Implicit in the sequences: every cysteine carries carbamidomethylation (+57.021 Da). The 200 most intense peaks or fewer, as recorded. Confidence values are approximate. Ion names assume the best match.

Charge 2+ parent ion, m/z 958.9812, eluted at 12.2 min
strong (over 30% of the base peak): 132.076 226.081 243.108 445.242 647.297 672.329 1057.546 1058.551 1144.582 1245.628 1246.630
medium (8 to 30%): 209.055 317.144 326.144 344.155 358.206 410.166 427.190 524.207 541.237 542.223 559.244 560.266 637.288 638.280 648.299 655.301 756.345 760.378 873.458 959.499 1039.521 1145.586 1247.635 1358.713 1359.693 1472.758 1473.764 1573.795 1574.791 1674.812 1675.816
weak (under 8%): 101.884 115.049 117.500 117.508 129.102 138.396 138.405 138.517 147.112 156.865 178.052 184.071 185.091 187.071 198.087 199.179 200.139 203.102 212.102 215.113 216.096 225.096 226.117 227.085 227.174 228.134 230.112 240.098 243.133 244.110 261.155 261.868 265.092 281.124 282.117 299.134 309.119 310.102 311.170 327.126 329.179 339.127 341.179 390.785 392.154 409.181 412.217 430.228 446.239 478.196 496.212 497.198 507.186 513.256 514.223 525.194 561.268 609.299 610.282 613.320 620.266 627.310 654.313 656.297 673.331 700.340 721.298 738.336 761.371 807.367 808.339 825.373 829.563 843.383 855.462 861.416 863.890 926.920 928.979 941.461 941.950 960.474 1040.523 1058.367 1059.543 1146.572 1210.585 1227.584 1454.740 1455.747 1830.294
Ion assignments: 147.11 is y1 +K | 261.16 is y2 +N | 358.21 is y3 +P | 445.24 is y4 +S | 560.27 is y5 +D | 647.30 is y6 +S | 760.38 is y7 +I | 873.46 is y8 +L | 1057.55 is y10 +PS | 1144.58 is y11 +S | 1245.63 is y12 +T | 1358.71 is y13 +I | 1472.76 is y14 +N | 1573.80 is y15 +T | 243.11 is b2 +NQ | 344.16 is b3 +T | 559.24 is b5 +TN | 672.33 is b6 +I | 129.10 is y1-H2O | 341.18 is y3-NH3 | 855.46 is y8-H2O | 1454.74 is y14-H2O | 225.10 is b2-H2O | 226.08 is b2-NH3 | 326.14 is b3-H2O | 327.13 is b3-NH3 | 427.19 is b4-H2O | 541.24 is b5-H2O | 542.22 is b5-NH3 | 654.31 is b6-H2O | 655.30 is b6-NH3 | 756.35 is b7-NH3 | 843.38 is b8-NH3 | 215.11 is a2 | 185.09 is internal SP | 198.09 is internal TN-H2O | 199.18 is internal LI-CO | 200.14 is internal NI-CO | 203.10 is internal TT | 212.10 is internal PN | 216.10 is internal TN | 227.17 is internal LI | 228.13 is internal NI | 230.11 is internal QT | 281.12 is internal SPN-H2O | 299.13 is internal SPN | 311.17 is internal TNI-H2O | 317.14 is internal TTN | 329.18 is internal TNI | 430.23 is internal TTNI | 613.32 is internal PSLISD | 227.09 is b2-NH3 isotope | 244.11 is b2 isotope | 561.27 is y5 isotope | 648.30 is y6 isotope | 673.33 is b6 isotope | 1058.55 is y10 isotope | 1145.59 is y11 isotope | 1246.63 is y12 isotope | 1247.64 is y12 2nd isotope | 1455.75 is y14-H2O isotope | 1473.76 is y14 isotope | 1574.79 is y15 isotope
Sequence: NQTTNITSPSLISDSPNK [very high, 99%]
Modifications: none | Chemical formula: C79H133N23O32 | Share of listed intensity explained: 75% | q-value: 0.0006 | Protein's organism: Dictyostelium discoideum | Precursor neutral mass: 1915.948 Da | Order not shown by the fragments: N1-Q2, P9-S10

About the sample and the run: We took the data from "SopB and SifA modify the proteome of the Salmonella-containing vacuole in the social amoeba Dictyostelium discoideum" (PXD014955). Organisms in this study: Dictyostelium discoideum and Salmonella enterica subsp. enterica serovar Typhimurium str. 14028S. Recorded for this sample: fraction: gel slice 1. Enzyme used for proteolysis: trypsin. The fragmentation method was HCD, and the measurements were made on Q Exactive.